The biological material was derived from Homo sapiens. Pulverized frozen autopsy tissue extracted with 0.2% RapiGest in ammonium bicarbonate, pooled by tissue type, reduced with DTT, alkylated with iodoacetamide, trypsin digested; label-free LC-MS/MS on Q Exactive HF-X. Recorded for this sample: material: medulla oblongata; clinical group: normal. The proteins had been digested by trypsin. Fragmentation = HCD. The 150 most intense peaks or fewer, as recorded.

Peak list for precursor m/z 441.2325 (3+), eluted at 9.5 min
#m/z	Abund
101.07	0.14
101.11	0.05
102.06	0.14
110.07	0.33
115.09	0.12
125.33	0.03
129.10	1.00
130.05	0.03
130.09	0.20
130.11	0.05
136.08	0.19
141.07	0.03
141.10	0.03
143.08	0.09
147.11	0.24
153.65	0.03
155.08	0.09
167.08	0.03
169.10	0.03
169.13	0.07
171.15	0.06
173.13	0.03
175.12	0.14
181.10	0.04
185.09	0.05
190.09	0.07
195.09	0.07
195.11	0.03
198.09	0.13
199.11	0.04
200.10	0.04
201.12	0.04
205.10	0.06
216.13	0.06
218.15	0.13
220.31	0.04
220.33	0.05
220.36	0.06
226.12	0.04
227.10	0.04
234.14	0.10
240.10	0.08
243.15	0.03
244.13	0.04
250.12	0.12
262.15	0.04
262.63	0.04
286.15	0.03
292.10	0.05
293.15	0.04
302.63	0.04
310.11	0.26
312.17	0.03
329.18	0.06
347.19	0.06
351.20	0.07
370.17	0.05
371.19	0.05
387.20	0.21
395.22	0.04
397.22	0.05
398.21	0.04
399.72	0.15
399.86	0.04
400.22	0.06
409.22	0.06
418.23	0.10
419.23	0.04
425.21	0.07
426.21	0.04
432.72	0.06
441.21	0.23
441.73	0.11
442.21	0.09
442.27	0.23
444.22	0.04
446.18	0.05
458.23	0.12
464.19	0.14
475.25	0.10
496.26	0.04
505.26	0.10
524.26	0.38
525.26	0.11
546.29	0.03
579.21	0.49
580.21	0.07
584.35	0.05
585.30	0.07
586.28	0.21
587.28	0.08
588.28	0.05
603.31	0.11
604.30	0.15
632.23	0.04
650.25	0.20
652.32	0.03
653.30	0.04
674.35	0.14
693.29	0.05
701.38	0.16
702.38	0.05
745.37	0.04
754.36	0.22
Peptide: TERHPPVSPSSK [secure, 99%]
Formula: C56H92N18O19
Monoisotopic mass: 1320.6786 Da
Error: -2.2 ppm
Matched intensity: 38%
Cleavages seen: 8 of 11
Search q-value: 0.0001
Source protein: Ankyrin-2 (ANK2, Q01484)
Neutral mass: 1320.676 Da
Order not fixed by the main ion series: T1-E2, P6-V7, P9-S10
Identified fragments: {"147.11": "y1", "234.14": "y2", "418.23": "y4", "505.26": "y5", "701.38": "y7", "351.20": "y7^2+", "399.72": "y8^2+", "546.29": "y10^2+", "387.20": "b3", "524.26": "b4", "262.63": "b4^2+", "409.22": "b7^2+", "129.10": "y1-18", "130.09": "y1-17", "216.13": "y2-18", "400.22": "y4-18", "244.13": "y5-18^2+", "370.17": "b3-17", "444.22": "b8-17^2+", "496.26": "a4", "101.11": "immonium K", "102.06": "immonium E", "110.07": "immonium H", "130.11": "y1-18 isotope", "419.23": "y4 isotope", "525.26": "b4 isotope", "702.38": "y7 isotope"}